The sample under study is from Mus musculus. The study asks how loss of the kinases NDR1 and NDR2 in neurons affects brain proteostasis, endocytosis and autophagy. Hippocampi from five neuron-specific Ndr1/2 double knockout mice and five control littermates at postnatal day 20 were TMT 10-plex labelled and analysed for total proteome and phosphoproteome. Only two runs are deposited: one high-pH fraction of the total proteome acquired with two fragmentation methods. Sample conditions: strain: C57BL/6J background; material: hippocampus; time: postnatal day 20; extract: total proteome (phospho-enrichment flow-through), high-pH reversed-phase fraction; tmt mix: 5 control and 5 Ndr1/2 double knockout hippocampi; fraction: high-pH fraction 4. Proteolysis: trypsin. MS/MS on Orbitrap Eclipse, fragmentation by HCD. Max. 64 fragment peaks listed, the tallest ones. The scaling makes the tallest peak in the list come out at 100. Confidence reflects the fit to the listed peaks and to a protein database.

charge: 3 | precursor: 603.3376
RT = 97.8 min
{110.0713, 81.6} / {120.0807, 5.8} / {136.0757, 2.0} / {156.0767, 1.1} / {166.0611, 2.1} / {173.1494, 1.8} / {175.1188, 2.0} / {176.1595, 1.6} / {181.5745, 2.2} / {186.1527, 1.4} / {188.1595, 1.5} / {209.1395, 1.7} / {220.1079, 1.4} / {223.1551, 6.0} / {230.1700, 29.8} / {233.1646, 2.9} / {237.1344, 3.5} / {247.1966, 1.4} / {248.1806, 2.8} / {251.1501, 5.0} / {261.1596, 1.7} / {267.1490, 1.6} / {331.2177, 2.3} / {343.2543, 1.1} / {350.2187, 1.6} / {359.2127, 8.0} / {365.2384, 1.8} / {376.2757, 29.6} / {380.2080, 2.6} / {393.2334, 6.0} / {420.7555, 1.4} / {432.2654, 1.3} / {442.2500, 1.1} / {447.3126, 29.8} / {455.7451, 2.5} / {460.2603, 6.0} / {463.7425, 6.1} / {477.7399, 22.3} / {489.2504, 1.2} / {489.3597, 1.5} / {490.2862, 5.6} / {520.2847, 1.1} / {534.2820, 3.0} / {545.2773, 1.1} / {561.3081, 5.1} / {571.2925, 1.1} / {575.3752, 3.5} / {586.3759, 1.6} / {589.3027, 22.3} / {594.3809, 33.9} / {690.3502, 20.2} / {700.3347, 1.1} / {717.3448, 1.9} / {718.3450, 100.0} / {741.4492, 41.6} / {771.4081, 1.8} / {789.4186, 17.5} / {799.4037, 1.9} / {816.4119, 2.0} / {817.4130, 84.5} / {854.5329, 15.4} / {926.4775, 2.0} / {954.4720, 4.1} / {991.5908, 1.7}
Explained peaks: y1 = 376.2757 | y2 = 447.3126 | y3 = 594.3809 | y4 = 741.4492 | y5 = 854.5329 | y6 = 991.5908 | b1 = 359.2127 | b2 = 460.2603 | b3 = 589.3027 | b4 = 718.3450 | b5 = 817.4130 | b6 = 954.4720 | b6++ = 477.7399 | b7++ = 534.2820 | b2-H2O = 442.2500 | b3-H2O = 571.2925 | b4-H2O = 700.3347 | b5-H2O = 799.4037 | a1 = 331.2177 | a2 = 432.2654 | a3 = 561.3081 | a4 = 690.3502 | a5 = 789.4186 | a6 = 926.4775 | internal VH-CO = 209.1395 | internal HL-CO = 223.1551 | internal LF-CO = 233.1646 | internal VH = 237.1344 | internal HL = 251.1501 | internal LF = 261.1596 | internal VHL = 350.2187 | immonium H = 110.0713 | immonium F = 120.0807 | intact tag = 230.1700
Plausible peptides: {"(+229.16)-ETEEVHLFFAK(+229.16)": 0.99}
PTMs: a TMT 6/10/11-plex tag on the N-terminus and a TMT 6/10/11-plex tag on K11
Molecular formula: C79[13C]8H132N16[15N]2O23
Mass error: -0.7 ppm
Intensity explained: 90%
Cleavages seen: 10 of 10
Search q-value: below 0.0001
Measured neutral mass: 1806.991 Da
Order taken from the database: none